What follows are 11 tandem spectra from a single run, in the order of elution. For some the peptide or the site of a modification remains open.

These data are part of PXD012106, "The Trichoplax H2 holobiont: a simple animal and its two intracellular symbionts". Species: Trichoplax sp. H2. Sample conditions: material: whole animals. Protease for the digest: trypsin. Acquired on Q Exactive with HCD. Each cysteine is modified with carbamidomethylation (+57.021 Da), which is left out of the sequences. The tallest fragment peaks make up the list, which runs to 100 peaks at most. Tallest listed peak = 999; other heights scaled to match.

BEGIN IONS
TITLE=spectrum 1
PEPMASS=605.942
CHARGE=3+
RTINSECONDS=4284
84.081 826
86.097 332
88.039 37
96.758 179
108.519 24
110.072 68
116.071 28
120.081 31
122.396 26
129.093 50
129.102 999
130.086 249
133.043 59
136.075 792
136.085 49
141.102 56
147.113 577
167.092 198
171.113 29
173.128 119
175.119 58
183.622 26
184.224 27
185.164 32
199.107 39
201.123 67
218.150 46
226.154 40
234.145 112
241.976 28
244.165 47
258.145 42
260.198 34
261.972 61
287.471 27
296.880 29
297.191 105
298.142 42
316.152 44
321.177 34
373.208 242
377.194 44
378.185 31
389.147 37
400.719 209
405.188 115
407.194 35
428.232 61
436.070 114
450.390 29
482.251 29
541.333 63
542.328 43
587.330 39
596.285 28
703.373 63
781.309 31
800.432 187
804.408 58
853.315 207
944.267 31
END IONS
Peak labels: y(1)+ +K 147.113 | y(3)+ +PE 373.208 | y(6)+ +AKM 703.373 | y(7)+ +P 800.432 | y(7)++ 400.719 | y(8)++ +Y 482.251 | b(3)+ +KYD 407.194 | b(7)+ 853.315 | y(1)-H2O+ 129.102 | y(1)-NH3+ 130.086 | y(2)-H2O+ 258.145 | int PAK 297.191 | int PAKM 428.232 | imm K-NH3 84.081 | imm D 88.039 | imm Y 136.075
Putative peptide: KYDDDTDYPAKMPEK (90%)
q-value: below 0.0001; Precursor neutral mass: 1814.804 Da

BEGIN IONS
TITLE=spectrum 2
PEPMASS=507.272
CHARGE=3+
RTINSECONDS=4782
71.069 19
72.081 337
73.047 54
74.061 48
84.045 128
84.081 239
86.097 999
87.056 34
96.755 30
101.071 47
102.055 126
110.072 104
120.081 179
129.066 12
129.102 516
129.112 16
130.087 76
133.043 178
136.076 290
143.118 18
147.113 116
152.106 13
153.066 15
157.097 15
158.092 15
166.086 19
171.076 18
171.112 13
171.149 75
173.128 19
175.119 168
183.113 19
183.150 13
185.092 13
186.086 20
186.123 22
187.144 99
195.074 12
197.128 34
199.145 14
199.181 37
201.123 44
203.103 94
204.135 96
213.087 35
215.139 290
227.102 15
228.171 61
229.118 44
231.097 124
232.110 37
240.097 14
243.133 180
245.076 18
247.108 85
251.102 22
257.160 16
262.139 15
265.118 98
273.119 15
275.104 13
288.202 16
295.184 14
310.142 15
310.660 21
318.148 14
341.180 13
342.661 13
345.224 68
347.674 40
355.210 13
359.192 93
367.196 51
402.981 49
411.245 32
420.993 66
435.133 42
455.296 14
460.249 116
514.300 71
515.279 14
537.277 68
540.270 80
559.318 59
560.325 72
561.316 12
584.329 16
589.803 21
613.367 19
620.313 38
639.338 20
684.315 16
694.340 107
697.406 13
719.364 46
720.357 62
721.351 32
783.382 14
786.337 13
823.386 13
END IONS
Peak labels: y(1)+ +K 147.113 | y(1)++ 74.061 | y(2)+ +G 204.135 | y(3)+ +Y 367.196 | y(6)+ +PET 694.340 | y(6)++ 347.674 | y(7)+ +E 823.386 | y(9)++ +KQ 540.270 | y(10)++ +V 589.803 | y(11)++ +V 639.338 | b(2)+ +LE 243.133 | y(1)-H2O+ 129.102 | y(1)-NH3+ 130.087 | y(2)-H2O+ 186.123 | a(2)+ 215.139 | int VVKQ 455.296 | imm V 72.081 | imm E-H2O 84.045 | imm K-NH3 84.081 | imm L/I 86.097 | imm Q 101.071 | imm E 102.055 | imm Y 136.076
Putative peptide: LEVVKQEPETYGK (99%)
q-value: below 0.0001; Precursor neutral mass: 1518.794 Da

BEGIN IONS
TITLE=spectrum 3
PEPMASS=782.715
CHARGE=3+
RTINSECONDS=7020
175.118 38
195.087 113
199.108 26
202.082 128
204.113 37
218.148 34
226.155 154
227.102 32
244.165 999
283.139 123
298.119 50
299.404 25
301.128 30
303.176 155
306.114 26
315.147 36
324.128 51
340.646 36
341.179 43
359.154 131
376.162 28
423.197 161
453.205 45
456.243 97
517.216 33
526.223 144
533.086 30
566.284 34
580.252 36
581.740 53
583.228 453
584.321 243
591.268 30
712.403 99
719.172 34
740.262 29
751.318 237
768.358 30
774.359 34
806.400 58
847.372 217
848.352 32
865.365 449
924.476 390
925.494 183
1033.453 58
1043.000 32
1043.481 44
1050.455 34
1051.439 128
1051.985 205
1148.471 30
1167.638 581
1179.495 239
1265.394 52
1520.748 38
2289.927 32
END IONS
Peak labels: y(2)+ +PK 244.165 | y(4)+ +PD 456.243 | y(11)+ 1167.638 | y(11)++ 584.321 | b(2)+ +HG 195.087 | b(3)+ +E 324.128 | b(4)+ +V 423.197 | b(5)+ +C 583.228 | b(6)++ +P 340.646 | b(7)+ +A 751.318 | b(7)++ 376.162 | b(8)+ +N 865.365 | b(9)+ +W 1051.439 | b(9)++ 526.223 | b(10)+ +Q 1179.495 | b(19)++ 1051.985 | y(2)-H2O+ 226.155 | y(3)-H2O+ 341.179 | b(9)-H2O++ 517.216 | b(10)-NH3++ 581.740 | b(19)-NH3++ 1043.481 | int PAN 283.139 | int NW 301.128 | int WQ 315.147
Putative peptide: HGEVCPANWQPGSQTIKPDPK (99%)
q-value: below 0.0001; Precursor neutral mass: 2345.123 Da

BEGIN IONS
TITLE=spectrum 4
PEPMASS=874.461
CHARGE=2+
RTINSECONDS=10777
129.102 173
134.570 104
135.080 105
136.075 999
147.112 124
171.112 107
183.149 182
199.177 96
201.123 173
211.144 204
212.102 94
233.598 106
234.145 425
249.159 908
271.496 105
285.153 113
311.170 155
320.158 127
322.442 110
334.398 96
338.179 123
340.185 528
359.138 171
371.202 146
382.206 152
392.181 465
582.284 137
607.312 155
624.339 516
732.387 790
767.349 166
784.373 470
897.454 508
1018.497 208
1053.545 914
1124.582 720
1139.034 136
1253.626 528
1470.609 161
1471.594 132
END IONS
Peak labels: y(1)+ +K 147.112 | y(2)+ +S 234.145 | y(3)+ +H 371.202 | y(7)+ 784.373 | y(8)+ +L 897.454 | y(10)+ +GV 1053.545 | y(12)+ +EA 1253.626 | y(14)++ +PL 732.387 | b(2)+ +IG 171.112 | b(3)+ +N 285.153 | b(4)+ +P 382.206 | b(6)+ +LE 624.339 | b(11)+ 1124.582 | y(1)-H2O+ 129.102 | y(7)-NH3+ 767.349 | b(6)-NH3+ 607.312 | int PL-CO 183.149 | int PL 211.144 | int NP 212.102 | int PLE 340.185
Putative peptide: IGNPLEAGVLCGPVHSK (99%)
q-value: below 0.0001; Precursor neutral mass: 1746.907 Da

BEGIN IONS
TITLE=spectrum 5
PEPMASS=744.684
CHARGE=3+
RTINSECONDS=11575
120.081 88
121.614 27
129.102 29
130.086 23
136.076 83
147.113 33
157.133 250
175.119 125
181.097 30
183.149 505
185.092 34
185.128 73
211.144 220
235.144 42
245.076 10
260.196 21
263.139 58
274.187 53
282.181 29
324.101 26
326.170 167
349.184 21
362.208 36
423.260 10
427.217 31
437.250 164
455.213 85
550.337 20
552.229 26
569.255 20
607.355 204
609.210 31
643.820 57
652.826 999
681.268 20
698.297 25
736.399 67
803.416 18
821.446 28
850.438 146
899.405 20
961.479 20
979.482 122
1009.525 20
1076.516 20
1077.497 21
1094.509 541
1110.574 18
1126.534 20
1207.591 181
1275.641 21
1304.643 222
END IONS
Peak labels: y(1)+ +K 147.113 | y(2)+ +I 260.196 | y(3)+ +Y 423.260 | y(7)+ 821.446 | y(9)+ +ST 1009.525 | y(10)+ +T 1110.574 | b(2)+ +YC 324.101 | b(5)+ +GNN 609.210 | y(1)-H2O+ 129.102 | y(1)-NH3+ 130.086 | y(15)-H2O++ 803.416 | imm F 120.081 | imm Y 136.076
Putative peptide: YCGNNPPATFTSTGNNLYIK (90%)
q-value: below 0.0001; Precursor neutral mass: 2231.030 Da
Apparently also in the isolation window: AIPLDENEGIYVR, charge 2, m/z 744.89; its peaks: y(1)+ 175.119 | b(2)+ 185.128 | y(2)+ 274.187 | b(3)+ 282.181 | y(3)+ 437.250 | y(4)+ 550.337 | y(5)+ 607.355 | y(6)+ 736.399 | y(7)+ 850.438 | y(8)+ 979.482 | y(9)+ 1094.509 | y(10)+ 1207.591 | y(11)+ 1304.643

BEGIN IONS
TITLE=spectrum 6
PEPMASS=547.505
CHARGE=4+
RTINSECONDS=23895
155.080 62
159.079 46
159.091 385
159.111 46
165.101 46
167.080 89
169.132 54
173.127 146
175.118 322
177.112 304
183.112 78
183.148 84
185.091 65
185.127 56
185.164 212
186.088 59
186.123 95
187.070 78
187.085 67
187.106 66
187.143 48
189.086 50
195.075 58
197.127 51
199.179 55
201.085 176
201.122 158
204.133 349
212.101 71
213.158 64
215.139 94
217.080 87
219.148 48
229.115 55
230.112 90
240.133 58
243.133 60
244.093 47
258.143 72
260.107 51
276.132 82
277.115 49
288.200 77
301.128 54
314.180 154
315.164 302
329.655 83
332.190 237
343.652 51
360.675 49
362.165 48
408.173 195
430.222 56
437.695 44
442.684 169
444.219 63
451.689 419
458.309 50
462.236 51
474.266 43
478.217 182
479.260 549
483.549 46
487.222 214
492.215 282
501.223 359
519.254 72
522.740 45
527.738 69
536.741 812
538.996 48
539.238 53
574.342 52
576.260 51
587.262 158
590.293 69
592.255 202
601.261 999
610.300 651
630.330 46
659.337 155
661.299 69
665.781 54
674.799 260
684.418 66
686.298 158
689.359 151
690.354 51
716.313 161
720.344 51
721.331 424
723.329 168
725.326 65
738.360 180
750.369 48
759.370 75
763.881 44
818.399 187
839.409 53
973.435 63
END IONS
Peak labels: y(2)+ +GK 204.133 | y(3)+ +Q 332.190 | y(4)+ +F 479.260 | y(4)++ 240.133 | y(5)+ +M 610.300 | y(6)+ +Q 738.360 | y(7)+ +T 839.409 | b(5)+ 686.298 | b(5)++ 343.652 | b(6)++ +E 408.173 | b(7)++ +S 451.689 | b(8)++ +V 501.223 | b(9)++ +A 536.741 | b(10)++ +E 601.261 | b(11)++ +F 674.799 | b(12)++ +T 725.326 | y(2)-H2O+ 186.123 | y(2)-NH3+ 187.106 | y(3)-H2O+ 314.180 | y(3)-NH3+ 315.164 | y(4)-NH3+ 462.236 | y(6)-NH3+ 721.331 | b(2)-H2O+ 260.107 | b(7)-H2O++ 442.684 | b(8)-H2O++ 492.215 | b(9)-H2O++ 527.738 | b(10)-H2O++ 592.255 | b(12)-H2O++ 716.313 | int QG 186.088 | int ES-CO 189.086 | int AE 201.085 | int TQ-H2O 212.101 | int ES 217.080 | int TQ 230.112 | int SVA 258.143 | int FQ 276.132 | int EF 277.115
Putative peptide: YNRDHESVAEFTQMFQGK (99%)
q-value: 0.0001; Precursor neutral mass: 2185.991 Da

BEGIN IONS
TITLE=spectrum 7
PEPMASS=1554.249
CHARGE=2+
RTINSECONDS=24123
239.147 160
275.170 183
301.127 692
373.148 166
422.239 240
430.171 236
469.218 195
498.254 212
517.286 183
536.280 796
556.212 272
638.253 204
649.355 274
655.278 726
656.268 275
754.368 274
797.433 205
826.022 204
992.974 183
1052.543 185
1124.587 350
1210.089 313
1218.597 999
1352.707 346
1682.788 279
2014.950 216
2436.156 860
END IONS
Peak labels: y(2)+ +QK 275.170 | y(3)+ +F 422.239 | y(4)+ +N 536.280 | y(5)+ +I 649.355 | y(8)+ +QQF 1052.543 | b(2)+ +NW 301.127 | b(3)+ +E 430.171 | b(5)-H2O+ 556.212 | b(6)-H2O+ 655.278 | b(6)-NH3+ 656.268 | int WEG 373.148 | int PSLAE 498.254
Putative peptide: NWEGSVPSLAEQQGCIDIAQQFINFQK (90%)
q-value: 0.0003; Precursor neutral mass: 3106.483 Da

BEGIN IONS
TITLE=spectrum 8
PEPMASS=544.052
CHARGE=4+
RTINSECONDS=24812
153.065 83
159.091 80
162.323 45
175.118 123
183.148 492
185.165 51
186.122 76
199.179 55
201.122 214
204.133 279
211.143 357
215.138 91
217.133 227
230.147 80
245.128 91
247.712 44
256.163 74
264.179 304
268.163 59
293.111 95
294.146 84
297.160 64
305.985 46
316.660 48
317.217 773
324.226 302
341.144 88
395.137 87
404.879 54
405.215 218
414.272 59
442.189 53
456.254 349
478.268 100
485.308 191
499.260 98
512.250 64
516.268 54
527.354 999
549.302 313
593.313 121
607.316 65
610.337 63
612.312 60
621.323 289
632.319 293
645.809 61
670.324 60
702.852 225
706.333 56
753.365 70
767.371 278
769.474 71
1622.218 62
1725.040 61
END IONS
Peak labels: y(2)+ +GK 204.133 | y(3)+ +L 317.217 | y(5)+ +PI 527.354 | y(5)++ 264.179 | y(7)+ +EI 769.474 | b(4)+ 456.254 | b(5)+ +H 593.313 | b(5)++ 297.160 | b(8)++ +KFE 499.260 | b(10)++ +PF 621.323 | b(11)++ +Y 702.852 | b(12)++ +E 767.371 | y(2)-H2O+ 186.122 | b(10)-H2O++ 612.312 | int IP-CO 183.148 | int IP 211.143 | int PF-CO 217.133 | int PF 245.128 | int YE 293.111 | int IPI 324.226
Putative peptide: RALDHKFEPFYEIPILGK (99%)
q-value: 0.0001; Precursor neutral mass: 2172.179 Da

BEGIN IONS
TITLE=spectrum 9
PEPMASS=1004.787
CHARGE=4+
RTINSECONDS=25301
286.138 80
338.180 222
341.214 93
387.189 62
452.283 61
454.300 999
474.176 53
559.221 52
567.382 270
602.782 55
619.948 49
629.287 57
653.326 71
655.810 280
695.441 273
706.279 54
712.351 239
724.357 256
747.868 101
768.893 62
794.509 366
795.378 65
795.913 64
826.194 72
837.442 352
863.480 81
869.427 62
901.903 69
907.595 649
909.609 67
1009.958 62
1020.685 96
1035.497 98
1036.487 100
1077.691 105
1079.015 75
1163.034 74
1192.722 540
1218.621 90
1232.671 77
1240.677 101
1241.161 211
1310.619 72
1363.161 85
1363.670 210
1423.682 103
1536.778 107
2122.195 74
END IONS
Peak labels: y(4)+ 454.300 | y(5)+ +L 567.382 | y(6)+ +Q 695.441 | y(7)+ +V 794.509 | y(8)+ +L 907.595 | y(9)+ +I 1020.685 | y(10)+ +G 1077.691 | y(11)+ +D 1192.722 | y(23)++ 1240.677 | b(3)+ +THV 338.180 | b(6)+ +LSD 653.326 | b(7)+ +A 724.357 | b(8)+ +I 837.442 | b(12)+ 1310.619 | b(12)++ 655.810 | b(13)++ +L 712.351 | b(14)+ +L 1536.778 | b(14)++ 768.893 | b(25)++ 1363.161 | b(16)-NH3++ 869.427 | int DGI 286.138 | int LVQ 341.214 | int QLPL 452.283 | b(25)++ isotope 1363.670
Putative peptide: THVLSDAITQDELLAFVDNLNKDDGVDGILVQLPLPK (90%)
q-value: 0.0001; Precursor neutral mass: 4015.119 Da

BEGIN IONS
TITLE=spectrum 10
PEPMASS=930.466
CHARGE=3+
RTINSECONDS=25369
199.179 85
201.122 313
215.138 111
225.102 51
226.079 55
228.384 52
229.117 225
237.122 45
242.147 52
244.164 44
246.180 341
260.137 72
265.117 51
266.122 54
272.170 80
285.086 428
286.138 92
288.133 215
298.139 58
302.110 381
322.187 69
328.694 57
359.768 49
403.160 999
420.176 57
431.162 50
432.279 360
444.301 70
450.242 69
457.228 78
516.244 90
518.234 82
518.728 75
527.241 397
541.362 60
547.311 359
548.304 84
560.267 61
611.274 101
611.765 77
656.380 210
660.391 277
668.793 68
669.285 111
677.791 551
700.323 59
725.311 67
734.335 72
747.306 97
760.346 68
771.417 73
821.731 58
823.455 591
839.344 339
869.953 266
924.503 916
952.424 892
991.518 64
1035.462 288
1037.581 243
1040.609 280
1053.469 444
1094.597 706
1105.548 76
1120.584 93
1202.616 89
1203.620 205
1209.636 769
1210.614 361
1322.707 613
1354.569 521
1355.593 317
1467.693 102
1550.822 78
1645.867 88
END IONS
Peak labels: y(2)+ +VK 246.180 | y(4)+ +SV 432.279 | y(5)+ +D 547.311 | y(6)+ +L 660.391 | y(7)+ +Y 823.455 | y(8)+ +T 924.503 | y(9)+ +L 1037.581 | y(10)+ +G 1094.597 | y(11)+ +D 1209.636 | y(12)+ +L 1322.707 | y(14)+ +DI 1550.822 | b(3)+ +ALH 322.187 | b(4)+ +Q 450.242 | b(6)+ +CD 725.311 | b(7)+ +N 839.344 | b(7)++ 420.176 | b(8)+ +I 952.424 | b(9)+ +T 1053.469 | b(9)++ 527.241 | b(11)+ +WD 1354.569 | b(11)++ 677.791 | b(12)++ +I 734.335 | b(9)-H2O+ 1035.462 | b(9)-H2O++ 518.234 | b(9)-NH3++ 518.728 | b(10)-H2O++ 611.274 | b(10)-NH3++ 611.765 | b(11)-H2O++ 668.793 | b(11)-NH3++ 669.285 | int DI-CO 201.122 | int IT 215.138 | int DI 229.117 | int TY-CO 237.122 | int TW-CO 260.137 | int TY 265.117 | int HQ 266.122 | int LDG 286.138 | int TW 288.133 | int WD 302.110 | int TWD 403.160 | int DILD 457.228 | int ITWD 516.244
Putative peptide: ALHQCDNITWDILDGLTYLDSVVK (99%)
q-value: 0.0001; Precursor neutral mass: 2788.376 Da

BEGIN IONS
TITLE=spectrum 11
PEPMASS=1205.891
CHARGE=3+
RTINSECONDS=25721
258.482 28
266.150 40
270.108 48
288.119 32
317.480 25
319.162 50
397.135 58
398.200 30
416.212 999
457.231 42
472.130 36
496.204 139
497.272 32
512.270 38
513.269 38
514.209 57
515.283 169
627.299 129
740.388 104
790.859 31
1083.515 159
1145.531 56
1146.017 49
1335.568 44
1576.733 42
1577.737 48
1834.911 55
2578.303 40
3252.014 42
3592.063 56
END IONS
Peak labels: y(3)+ +GDK 319.162 | y(4)+ +P 416.212 | y(5)+ +V 515.283 | y(21)++ 1146.017 | b(5)+ 514.209 | b(6)+ +I 627.299 | b(7)+ +I 740.388 | b(10)+ +DDL 1083.515 | y(4)-H2O+ 398.200 | y(5)-H2O+ 497.272 | b(4)-H2O+ 397.135 | b(5)-H2O+ 496.204 | int PGD 270.108 | int IIDD 457.231
Putative peptide: DDPSVIIDDLLEPCSPGTLGAIEM[+15.9949]NWMDVPGDK (60%) or DDPSVIIDDLLEPCSPGTLGAIEMNWM[+15.9949]DVPGDK (30%)
Precursor neutral mass: 3614.651 Da